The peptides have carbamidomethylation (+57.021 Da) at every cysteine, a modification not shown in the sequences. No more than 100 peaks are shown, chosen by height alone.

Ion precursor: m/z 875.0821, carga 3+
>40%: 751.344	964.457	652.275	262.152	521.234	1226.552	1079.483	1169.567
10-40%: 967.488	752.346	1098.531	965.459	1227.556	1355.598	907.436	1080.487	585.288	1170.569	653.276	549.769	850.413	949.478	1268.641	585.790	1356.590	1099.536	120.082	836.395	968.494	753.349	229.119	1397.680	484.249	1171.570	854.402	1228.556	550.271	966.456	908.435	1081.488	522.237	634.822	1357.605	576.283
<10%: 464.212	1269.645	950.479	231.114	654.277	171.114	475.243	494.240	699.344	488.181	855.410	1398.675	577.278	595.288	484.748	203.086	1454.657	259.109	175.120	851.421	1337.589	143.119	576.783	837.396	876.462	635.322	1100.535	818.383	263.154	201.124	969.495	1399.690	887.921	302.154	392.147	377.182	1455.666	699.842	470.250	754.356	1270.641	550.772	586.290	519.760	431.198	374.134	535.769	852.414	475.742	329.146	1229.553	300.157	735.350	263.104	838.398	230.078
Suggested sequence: AGEVHTGTTIMAVEFDGGVVMGSDSR
Confidence: secure
Formula: C109H175N31O40S2; Error: +7.3 ppm; Species: Homo sapiens; Residues the ladder does not order: A1-H5, G7-T9
Interpreted peaks: 751.344 = y7; 964.457 = y10; 652.275 = y6; 262.152 = y2; 521.234 = y5; 1226.552 = y12; 1079.483 = y11; 1169.567 = b12; 967.488 = b10; 752.346 = y7 isotope; 1098.531 = b11; 965.459 = y10 isotope; 1227.556 = y12 isotope; 1355.598 = y13; 907.436 = y9; 1080.487 = y11 isotope; 585.288 = b12^2+; 1170.569 = b12 isotope; 653.276 = y6 isotope; 549.769 = b11^2+; 850.413 = y8; 949.478 = b10-H2O; 1268.641 = b13; 585.790 = b12^2+ isotope; 1356.590 = y13 isotope; 1099.536 = b11 isotope; 120.082 = imm(F); 836.395 = b9-H2O; 968.494 = b10 isotope; 753.349 = y7 2nd isotope; 229.119 = EV internal; 1397.680 = b14; 484.249 = b10^2+; 1171.570 = b12 2nd isotope; 854.402 = b9; 1228.556 = y12 2nd isotope; 550.271 = b11^2+ isotope; 966.456 = y10 2nd isotope; 908.435 = y9 isotope; 1081.488 = y11 2nd isotope; 522.237 = y5 isotope; 634.822 = b13^2+; 1357.605 = y13 2nd isotope; 576.283 = b12-H2O^2+; 464.212 = y4; 1269.645 = b13 isotope; 950.479 = b10-H2O isotope; 654.277 = y6 2nd isotope; 171.114 = AV internal; 475.243 = b10-H2O^2+; 494.240 = b5; 699.344 = b14^2+; 855.410 = b9 isotope; 1398.675 = b14 isotope; 577.278 = b6-H2O; 595.288 = b6; 484.748 = b10^2+ isotope; 203.086 = MA internal; 1454.657 = y14; 175.120 = y1; 851.421 = y8 isotope; 1337.589 = y13-H2O; 143.119 = AV-CO internal; 576.783 = b12-H2O^2+ isotope; 837.396 = b9-H2O isotope; 635.322 = b13^2+ isotope; 1100.535 = b11 2nd isotope; 263.154 = y2 isotope; 201.124 = EV-CO internal; 969.495 = b10 2nd isotope; 1399.690 = b14 2nd isotope; 302.154 = MAV internal; 392.147 = EFD internal; 377.182 = y3; 1455.666 = y14 isotope; 699.842 = b14^2+ isotope; 754.356 = y7 3rd isotope; 1270.641 = b13 2nd isotope; 550.772 = b11^2+ 2nd isotope; 586.290 = b12^2+ 2nd isotope; 431.198 = MAVE internal; 374.134 = EFD-H2O internal; 475.742 = b10-H2O^2+ isotope; 329.146 = DGGV internal; 1229.553 = y12 3rd isotope; 300.157 = AVE internal; 735.350 = b8-H2O; 263.104 = FD internal; 838.398 = b9-H2O 2nd isotope; 230.078 = DGG internal

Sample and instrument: Sample origin: Homo sapiens. The sample was digested using trypsin. Fragment ions were generated by HCD.